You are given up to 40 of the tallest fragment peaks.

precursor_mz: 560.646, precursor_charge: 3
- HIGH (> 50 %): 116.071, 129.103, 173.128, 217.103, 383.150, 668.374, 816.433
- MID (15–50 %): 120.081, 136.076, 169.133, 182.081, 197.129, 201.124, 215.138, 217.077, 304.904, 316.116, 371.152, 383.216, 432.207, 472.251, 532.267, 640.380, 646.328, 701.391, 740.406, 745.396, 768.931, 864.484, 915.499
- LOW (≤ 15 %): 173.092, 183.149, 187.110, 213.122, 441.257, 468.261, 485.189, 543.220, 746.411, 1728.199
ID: TVDRPVPVAVNRPYP
Probability correct: 99%
Could also be: none found
Modifications: none
Intensity explained: 54%
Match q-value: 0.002
Source protein: Uncharacterized protein (HERILL_LOCUS8358, A0A7R8URQ8)
Observed mass: 1678.916 Da
Order not shown by the fragments: T1-V2, D3-R4, P5-V6, N11-P13
Peak labels:
| m/z | ion |
|---|---|
| 668.374 | b6 |
| 816.433 | y7 |
| 116.071 | y1 |
| 173.128 | a2 |
| 136.076 | imm. Y |
| 646.328 | y5 |
| 640.380 | a6 |
| 169.133 | internal PV-CO |
| 745.396 | y6 |
| 383.216 | b7 2+ |
| 197.129 | internal PV |
| 472.251 | b4 |
| 201.124 | b2 |
| 915.499 | y8 |
| 740.406 | y13 2+ |
| 701.391 | b13 2+ |
| 864.484 | b8 |
| 441.257 | internal AVNR |
| 468.261 | b9 2+ |

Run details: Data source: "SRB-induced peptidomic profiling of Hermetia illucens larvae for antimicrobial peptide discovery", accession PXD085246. Material from Hermetia illucens was analysed. The samples were not digested with a protease. Spectra were recorded on Q Exactive HF-X using HCD fragmentation.